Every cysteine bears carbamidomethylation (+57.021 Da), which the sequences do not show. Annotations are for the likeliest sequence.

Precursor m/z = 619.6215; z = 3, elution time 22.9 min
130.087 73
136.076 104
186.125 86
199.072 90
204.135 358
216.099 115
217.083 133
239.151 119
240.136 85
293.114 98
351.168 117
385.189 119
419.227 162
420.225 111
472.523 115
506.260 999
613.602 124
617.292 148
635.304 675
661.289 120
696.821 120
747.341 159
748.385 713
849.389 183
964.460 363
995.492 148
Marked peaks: no assignments
Putative peptide: no reliable match
Neutral mass: 1855.843 Da

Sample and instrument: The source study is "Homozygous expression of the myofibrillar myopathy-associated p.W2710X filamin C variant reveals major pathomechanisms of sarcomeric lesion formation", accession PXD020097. The sample is from Mus musculus. Recorded for this sample: material: soleus muscle fiber sarcoplasm, laser-microdissected; extract: tryptic digest. The peptides come from proteins digested with trypsin. Note that the instrument was Q Exactive.